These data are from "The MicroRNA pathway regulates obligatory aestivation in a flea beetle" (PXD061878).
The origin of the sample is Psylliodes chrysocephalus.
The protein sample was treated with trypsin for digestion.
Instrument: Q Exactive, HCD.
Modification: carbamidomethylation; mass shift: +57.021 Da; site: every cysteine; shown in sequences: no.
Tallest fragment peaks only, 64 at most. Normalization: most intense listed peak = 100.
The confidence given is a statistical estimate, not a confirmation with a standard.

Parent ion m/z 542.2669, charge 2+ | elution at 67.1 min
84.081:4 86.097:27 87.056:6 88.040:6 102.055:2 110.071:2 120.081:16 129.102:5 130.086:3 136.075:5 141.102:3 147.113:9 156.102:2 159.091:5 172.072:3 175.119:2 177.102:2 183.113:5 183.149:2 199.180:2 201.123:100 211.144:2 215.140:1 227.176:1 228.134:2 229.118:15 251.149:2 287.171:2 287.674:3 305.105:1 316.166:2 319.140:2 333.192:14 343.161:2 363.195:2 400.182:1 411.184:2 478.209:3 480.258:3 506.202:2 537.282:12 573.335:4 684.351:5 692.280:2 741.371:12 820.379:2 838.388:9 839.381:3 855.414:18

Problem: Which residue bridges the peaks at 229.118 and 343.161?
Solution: Peak-to-peak difference 114.043; matches asparagine (N), residue mass 114.043.

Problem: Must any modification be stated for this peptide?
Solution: No modifications to list.

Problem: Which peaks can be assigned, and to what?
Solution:
y1 +K 147.113
y2 +W 333.192
y3 +F 480.258
y4 +G 537.282
y5 +F 684.351
y6 +G 741.371
y7 +N 855.414
b2 +DL 229.118
b3 +N 343.161
b4 +G 400.182
y1-H2O 129.102
y1-NH3 130.086
y2-NH3 316.166
y7-NH3 838.388
a1 88.040
a2 201.123
NG internal 172.072
LN internal 228.134
NGF internal 319.140
imm K-NH3 84.081
imm L/I 86.097
imm N 87.056
imm F 120.081
imm W 159.091

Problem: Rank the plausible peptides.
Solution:
1. DLNGFGFWK (prob. 0.99)

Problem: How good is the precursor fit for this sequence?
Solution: +0.7 ppm, based on a calculated m/z of 542.2665.

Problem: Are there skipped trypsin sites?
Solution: None present.

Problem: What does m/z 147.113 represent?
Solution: Assignment for m/z 147.113: y1, i.e. the last residue (K), charge 1+.